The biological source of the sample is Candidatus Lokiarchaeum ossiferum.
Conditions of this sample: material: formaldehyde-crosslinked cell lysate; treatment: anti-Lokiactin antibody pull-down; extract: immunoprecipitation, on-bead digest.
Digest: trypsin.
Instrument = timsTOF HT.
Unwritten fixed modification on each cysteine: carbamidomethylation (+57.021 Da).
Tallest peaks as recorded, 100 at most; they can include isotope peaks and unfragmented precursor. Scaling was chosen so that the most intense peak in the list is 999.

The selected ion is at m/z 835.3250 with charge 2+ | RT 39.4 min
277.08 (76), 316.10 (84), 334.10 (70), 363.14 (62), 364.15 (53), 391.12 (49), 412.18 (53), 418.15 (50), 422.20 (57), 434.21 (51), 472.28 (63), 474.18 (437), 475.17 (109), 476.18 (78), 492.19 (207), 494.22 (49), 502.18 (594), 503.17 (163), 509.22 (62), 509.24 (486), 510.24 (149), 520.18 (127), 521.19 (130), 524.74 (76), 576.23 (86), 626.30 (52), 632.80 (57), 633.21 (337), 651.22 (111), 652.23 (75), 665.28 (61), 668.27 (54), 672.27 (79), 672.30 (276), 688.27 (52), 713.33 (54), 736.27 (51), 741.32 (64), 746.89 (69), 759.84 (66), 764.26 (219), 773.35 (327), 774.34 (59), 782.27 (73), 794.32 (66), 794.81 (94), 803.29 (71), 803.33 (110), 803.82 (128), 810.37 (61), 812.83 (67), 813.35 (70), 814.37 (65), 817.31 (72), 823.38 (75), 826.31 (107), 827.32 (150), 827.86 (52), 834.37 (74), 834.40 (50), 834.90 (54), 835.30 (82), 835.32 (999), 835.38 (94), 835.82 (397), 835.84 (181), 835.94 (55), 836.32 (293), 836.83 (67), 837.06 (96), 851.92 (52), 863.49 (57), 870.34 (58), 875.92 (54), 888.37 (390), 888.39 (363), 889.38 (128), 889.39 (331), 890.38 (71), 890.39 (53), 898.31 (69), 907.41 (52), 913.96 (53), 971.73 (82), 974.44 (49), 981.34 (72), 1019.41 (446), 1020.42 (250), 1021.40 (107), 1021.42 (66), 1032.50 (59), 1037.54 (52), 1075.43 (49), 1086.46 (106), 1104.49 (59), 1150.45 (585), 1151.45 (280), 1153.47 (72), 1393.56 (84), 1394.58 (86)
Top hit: EM[+15.9949]GWMMDTYSM[+15.9949]QK (confidence 99%)
Modifications: oxidation on M2 and oxidation on M11; Calculated monoisotopic mass: 1668.6292 Da; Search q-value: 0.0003; From protein: Glutamate dehydrogenase (NEF87_004432, A0ABY6HZ48); Residues: 153-165; Organism: Candidatus Lokiarchaeum
Peak identities: 422.20: y3; 509.24: y4; 672.30: y5; 773.35: y6; 888.39: y7; 1019.41: y8; 1150.45: y9; 1393.56: y11; 277.08: b2; 334.10: b3; 520.18: b4; 651.22: b5; 782.27: b6; 1086.46: y9-CH4SO; 688.27: y11-H2O++; 316.10: b3-H2O; 502.18: b4-H2O; 633.21: b5-H2O; 764.26: b6-H2O; 492.19: a4; 826.31: precursor-H2O++; 835.32: precursor++; 510.24: y4 isotope; 652.23: b5 isotope; 835.82: precursor++ isotope; 836.32: precursor++ 2nd isotope; 836.83: precursor++ 3rd isotope; 889.39: y7 isotope; 890.39: y7 2nd isotope; 1020.42: y8 isotope; 1021.42: y8 2nd isotope; 1151.45: y9 isotope